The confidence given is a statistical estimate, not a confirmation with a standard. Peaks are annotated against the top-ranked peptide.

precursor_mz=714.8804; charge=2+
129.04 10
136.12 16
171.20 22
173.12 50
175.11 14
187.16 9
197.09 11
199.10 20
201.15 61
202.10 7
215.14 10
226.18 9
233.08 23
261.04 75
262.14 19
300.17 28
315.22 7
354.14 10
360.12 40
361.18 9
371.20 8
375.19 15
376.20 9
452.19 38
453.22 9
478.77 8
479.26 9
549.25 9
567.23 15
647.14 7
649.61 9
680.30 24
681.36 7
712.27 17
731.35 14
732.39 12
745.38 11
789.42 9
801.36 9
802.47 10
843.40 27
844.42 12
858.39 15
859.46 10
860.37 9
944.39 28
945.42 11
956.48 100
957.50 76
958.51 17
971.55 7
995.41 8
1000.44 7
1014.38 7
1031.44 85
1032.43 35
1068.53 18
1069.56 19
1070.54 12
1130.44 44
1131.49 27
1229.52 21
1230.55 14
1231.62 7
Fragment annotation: 175.11 [y1+] | 375.19 [y3+] | 731.35 [y6+] | 956.48 [y8+] | 478.77 [y8++] | 1069.56 [y9+] | 649.61 [y11++] | 261.04 [b2+] | 360.12 [b3+] | 680.30 [b6-H2O+] | 233.08 [a2+] | 361.18 [b3+ 13C] | 957.50 [y8+ 13C] | 1070.54 [y9+ 13C]
Interpretation: MEVIPQQLDSIR
Reliability: firm
Molecular formula: C61H105N17O20S | Error: +1.4 ppm | Intensity explained: 33% | Bonds covered: 7 of 11 | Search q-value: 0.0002 | Protein's organism: Trichodesmium erythraeum | Residues the ladder does not order: P5-Q6, Q7-D9, S10-I11

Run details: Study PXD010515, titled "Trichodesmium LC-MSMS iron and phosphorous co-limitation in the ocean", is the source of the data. Species: Trichodesmium erythraeum IMS101. Sample conditions: strain: IMS101. Digestion was done with trypsin. Acquisition instrument: Orbitrap Fusion. Fragments were measured at unit resolution, so match them within 0.5 m/z.